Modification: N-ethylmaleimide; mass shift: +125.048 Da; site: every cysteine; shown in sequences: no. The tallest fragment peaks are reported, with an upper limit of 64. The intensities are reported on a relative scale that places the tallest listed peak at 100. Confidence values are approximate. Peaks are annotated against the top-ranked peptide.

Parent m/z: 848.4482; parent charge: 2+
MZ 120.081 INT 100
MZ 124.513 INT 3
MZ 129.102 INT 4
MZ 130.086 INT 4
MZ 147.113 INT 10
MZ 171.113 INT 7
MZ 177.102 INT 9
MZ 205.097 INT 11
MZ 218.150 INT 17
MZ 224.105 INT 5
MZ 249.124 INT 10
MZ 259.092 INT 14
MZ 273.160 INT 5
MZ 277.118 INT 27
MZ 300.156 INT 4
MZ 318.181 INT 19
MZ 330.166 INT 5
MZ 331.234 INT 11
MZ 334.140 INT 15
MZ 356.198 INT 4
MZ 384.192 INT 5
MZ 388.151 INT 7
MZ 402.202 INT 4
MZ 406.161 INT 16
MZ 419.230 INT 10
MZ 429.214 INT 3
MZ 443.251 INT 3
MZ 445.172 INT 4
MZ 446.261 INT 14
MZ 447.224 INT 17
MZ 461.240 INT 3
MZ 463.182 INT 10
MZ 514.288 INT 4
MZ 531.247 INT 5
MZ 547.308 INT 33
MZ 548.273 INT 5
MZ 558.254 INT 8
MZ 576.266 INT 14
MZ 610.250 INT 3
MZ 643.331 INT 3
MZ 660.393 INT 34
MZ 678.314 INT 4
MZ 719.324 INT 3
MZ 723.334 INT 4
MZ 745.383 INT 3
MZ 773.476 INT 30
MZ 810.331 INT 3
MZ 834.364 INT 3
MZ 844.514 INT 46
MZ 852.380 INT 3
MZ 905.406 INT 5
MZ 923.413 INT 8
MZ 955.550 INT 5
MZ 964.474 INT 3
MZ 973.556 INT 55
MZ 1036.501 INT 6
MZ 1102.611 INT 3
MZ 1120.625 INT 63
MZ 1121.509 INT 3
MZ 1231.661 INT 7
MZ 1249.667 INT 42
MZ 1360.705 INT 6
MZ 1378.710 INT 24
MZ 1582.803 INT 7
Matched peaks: {"147.11": "y1", "218.15": "y2", "331.23": "y3", "446.26": "y4", "547.31": "y5", "660.39": "y6", "773.48": "y7", "844.51": "y8", "973.56": "y9", "1120.63": "y10", "1249.67": "y11", "1378.71": "y12", "1582.80": "y14", "171.11": "b2", "318.18": "b3", "447.22": "b4", "576.27": "b5", "723.33": "b6", "852.38": "b7", "923.41": "b8", "1036.50": "b9", "129.10": "y1-H2O", "130.09": "y1-NH3", "955.55": "y9-H2O", "1102.61": "y10-H2O", "1231.66": "y11-H2O", "1360.71": "y12-H2O", "429.21": "b4-H2O", "558.25": "b5-H2O", "834.36": "b7-H2O", "905.41": "b8-H2O", "419.23": "a4", "548.27": "a5", "177.10": "internal GF-CO", "205.10": "internal GF", "249.12": "internal FE-CO", "259.09": "internal EE", "277.12": "internal FE", "300.16": "internal DIA", "330.17": "internal LTD", "334.14": "internal GFE", "388.15": "internal FEE-H2O", "406.16": "internal FEE", "443.25": "internal LLTD", "461.24": "internal FEAL", "463.18": "internal GFEE", "120.08": "imm F"}
Candidates, best first: {"LGFEEFEALLTDIAK": "very high, 99%"}
Modifications: none
Precursor mass error: +3.0 ppm
Share of listed intensity explained: 92%
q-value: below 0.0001
Source protein: Calpain-B (CalpB, Q9VT65)
Observed mass: 1694.882 Da

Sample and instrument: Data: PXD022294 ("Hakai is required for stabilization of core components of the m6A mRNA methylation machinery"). Sample organism: Drosophila melanogaster. Recorded for this sample: strain: S2R+; material: cells; genotype: control knockdown (lacZ dsRNA). Digest: trypsin. Instrument and fragmentation method: Q Exactive Plus, HCD.